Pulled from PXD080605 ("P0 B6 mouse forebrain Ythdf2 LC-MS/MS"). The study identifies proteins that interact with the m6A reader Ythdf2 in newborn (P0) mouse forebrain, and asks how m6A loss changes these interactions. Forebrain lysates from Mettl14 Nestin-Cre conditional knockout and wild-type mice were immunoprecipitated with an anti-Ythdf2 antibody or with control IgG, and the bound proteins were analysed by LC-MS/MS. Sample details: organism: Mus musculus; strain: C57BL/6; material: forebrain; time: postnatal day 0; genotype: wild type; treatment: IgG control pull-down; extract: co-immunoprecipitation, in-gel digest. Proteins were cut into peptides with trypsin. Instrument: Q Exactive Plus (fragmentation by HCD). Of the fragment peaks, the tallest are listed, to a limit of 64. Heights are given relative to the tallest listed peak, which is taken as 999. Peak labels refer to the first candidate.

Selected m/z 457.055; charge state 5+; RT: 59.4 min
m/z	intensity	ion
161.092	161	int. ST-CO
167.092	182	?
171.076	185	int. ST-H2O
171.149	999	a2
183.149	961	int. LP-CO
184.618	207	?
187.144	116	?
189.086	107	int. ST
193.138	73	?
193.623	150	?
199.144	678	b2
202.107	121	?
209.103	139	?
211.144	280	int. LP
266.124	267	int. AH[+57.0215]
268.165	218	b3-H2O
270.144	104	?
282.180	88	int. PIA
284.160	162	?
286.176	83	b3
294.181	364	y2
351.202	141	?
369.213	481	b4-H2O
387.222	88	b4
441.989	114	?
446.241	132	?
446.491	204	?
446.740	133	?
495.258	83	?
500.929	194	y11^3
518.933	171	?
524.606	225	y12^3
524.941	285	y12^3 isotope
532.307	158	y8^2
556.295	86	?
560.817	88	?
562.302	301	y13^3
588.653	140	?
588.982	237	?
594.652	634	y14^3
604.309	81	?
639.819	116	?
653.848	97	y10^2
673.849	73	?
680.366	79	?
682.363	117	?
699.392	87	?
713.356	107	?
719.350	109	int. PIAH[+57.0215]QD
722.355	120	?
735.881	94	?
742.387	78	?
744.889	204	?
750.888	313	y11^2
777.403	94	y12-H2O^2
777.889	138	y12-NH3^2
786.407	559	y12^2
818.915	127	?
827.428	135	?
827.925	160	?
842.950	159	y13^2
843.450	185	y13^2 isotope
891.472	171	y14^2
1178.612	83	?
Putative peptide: VVSTLPIAH[+57.0215]QDWLRGKEFK (possible, 55%); else VVSTLPIAHQDWLRGKE[+57.0215]FK (unlikely, 5%); else VVSTLPIAHQD[+57.0215]WLRGKEFK (unlikely, 5%)
The doubt is over which residue is modified.